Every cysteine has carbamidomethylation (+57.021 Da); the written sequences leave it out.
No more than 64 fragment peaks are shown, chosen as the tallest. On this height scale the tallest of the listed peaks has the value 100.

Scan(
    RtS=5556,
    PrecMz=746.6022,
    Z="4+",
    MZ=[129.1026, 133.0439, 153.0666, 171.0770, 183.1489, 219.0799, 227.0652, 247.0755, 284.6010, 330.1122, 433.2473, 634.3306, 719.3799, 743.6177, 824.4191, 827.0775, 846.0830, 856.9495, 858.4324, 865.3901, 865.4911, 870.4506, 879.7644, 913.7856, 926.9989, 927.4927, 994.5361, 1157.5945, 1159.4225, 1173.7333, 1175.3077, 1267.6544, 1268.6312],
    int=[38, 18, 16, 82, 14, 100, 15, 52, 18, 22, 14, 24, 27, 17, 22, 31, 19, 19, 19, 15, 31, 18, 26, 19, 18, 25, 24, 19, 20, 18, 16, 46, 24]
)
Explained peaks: 865.4911 = y7, 433.2473 = y7++, 994.5361 = y8 +E, 1267.6544 = y10 +CI, 634.3306 = y10++, 719.3799 = y12++ +AV, 247.0755 = b2 +DM, 330.1122 = b3-H2O, 219.0799 = a2, 133.0439 = immonium C(cam)
Call: DMTTGTESETKAFM[Oxidation]AVCIETAKRYNL 60% / other 40%
Observed mass: 2982.380 Da

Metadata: The digest was prepared with Asp-N. Note that the data were acquired on Orbitrap Exploris 480 with HCD fragmentation.